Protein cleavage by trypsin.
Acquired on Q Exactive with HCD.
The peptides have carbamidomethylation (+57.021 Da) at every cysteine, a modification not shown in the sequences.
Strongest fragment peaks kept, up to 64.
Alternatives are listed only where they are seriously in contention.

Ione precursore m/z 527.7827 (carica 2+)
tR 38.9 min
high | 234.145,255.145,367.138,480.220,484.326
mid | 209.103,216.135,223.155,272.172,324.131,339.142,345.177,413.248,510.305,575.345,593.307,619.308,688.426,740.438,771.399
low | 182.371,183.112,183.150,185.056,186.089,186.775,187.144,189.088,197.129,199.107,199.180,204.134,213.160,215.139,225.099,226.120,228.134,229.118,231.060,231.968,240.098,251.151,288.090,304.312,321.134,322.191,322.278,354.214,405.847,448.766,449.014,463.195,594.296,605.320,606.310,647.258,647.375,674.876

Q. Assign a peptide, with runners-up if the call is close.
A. [Carbamyl]-DAHLLVESK
Probability correct: 0.85

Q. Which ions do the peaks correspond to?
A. y2 (234.15), y5 (575.35), y6 (688.43), y7++ (413.25), y8++ (448.77), b3 (367.14), b4 (480.22), b5 (593.31), y2-H2O (216.14), y3-H2O (345.18), a3 (339.14), int. AHL (322.19)

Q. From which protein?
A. Leucine-rich PPR motif-containing protein, mitochondrial (LRPPRC, P42704), residues 641 to 649.

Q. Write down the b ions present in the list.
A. b3, b4 and b5.

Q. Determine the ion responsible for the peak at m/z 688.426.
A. That's y6 at m/z 688.426, in other words the last 6 residues (LLVESK), charge 1+.

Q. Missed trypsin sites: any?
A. There are none.